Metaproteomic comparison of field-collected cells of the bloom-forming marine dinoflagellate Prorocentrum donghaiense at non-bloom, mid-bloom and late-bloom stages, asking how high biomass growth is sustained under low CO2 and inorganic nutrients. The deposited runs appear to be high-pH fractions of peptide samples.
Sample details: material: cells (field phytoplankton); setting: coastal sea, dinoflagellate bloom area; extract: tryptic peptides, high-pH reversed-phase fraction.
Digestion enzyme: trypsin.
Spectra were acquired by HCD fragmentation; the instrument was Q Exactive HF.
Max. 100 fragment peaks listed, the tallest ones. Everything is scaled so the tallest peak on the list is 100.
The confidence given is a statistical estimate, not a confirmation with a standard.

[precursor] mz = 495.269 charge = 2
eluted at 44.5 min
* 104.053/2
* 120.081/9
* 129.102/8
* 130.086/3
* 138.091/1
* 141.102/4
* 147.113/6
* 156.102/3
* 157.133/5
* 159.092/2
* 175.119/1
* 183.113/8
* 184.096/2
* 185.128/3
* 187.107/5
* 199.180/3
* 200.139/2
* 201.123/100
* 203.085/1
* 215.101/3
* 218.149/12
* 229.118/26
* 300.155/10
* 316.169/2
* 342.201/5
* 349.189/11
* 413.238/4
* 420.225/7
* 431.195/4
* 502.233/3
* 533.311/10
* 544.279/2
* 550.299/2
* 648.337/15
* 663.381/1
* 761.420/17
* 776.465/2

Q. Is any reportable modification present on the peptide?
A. None.

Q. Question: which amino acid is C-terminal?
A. Lysine [K].

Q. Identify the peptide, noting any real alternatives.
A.
* DLLDLAMAK - 0.99

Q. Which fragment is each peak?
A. 201.123 = a2, 229.118 = b2, 761.420 = y7, 648.337 = y6, 218.149 = y2, 349.189 = y3, 300.155 = int DLA, 533.311 = y5, 129.102 = y1-H2O, 420.225 = y4, 147.113 = y1, 157.133 = int LA-CO, 342.201 = b3, 431.195 = int DLAM, 413.238 = int LDLA, 130.086 = y1-NH3, 185.128 = int LA, 104.053 = Imm-M, 200.139 = y2-H2O, 316.169 = int LAM, 203.085 = int AM

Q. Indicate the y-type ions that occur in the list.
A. y1, y2, y3, y4, y5, y6 and y7.

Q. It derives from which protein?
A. Ribosomal eL28/Mak16 domain-containing protein (PCOR1329_LOCUS33691, A0ABN9SY92, Prorocentrum cordatum), residues 366 to 374; the same sequence is also encoded elsewhere (other genes: 1).

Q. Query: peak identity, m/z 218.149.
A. The m/z 218.149 peak is y2, meaning the last 2 residues (AK), charge 1+.

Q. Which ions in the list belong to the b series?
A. b2 and b3.